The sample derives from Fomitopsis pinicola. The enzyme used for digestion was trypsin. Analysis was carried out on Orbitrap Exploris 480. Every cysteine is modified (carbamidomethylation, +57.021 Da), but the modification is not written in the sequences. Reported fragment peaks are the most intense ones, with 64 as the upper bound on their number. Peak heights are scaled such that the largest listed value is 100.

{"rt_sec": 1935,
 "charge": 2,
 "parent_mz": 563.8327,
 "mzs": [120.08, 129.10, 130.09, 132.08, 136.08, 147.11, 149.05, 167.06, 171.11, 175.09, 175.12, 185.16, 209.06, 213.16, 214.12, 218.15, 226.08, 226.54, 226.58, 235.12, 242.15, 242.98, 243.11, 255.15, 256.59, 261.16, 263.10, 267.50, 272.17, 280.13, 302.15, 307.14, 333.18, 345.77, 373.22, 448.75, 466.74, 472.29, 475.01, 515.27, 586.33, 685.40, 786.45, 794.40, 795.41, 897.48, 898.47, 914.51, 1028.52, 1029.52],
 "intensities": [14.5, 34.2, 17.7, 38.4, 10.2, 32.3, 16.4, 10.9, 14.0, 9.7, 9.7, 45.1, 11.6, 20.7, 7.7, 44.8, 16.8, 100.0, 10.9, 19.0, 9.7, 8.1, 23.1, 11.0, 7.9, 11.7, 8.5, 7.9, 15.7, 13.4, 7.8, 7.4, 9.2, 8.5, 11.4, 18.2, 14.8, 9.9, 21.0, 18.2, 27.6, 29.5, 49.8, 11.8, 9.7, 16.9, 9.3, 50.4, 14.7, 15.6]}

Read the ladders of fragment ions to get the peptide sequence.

Precursor at m/z 563.8327 and 2+, hence neutral mass 1125.651 Da.

The y series is read from the C-terminus and starts from water plus a proton (19.018):
y1 175.12: +156.10 = R
y2 272.17: +97.05 = P
y3 373.22: +101.05 = T
y4 472.29: +99.07 = V
y5 586.33: +114.04 = N
y6 685.40: +99.07 = V
y7 786.45: +101.05 = T
y8 914.51: +128.06 = Q
What remains between the final y ion and the whole peptide (MH+)? 212.15 = a gap that fits L/I + V (order open)

From these steps alone: <212.15>QTVNVTPR.

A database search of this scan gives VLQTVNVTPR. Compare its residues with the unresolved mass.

212.15 = VL (calculated 212.152)
Calculated mass 1125.651 Da; observed 1125.651 Da.

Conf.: firm
Labelled peaks:
| m/z | ion |
|---|---|
| 914.51 | y8 |
| 786.45 | y7 |
| 185.16 | a2 |
| 685.40 | y6 |
| 586.33 | y5 |
| 213.16 | b2 |
| 448.75 | y8-H2O++ |
| 897.48 | y8-NH3 |
| 272.17 | y2 |
| 373.22 | y3 |
| 255.15 | y2-NH3 |
| 472.29 | y4 |
| 175.12 | y1 |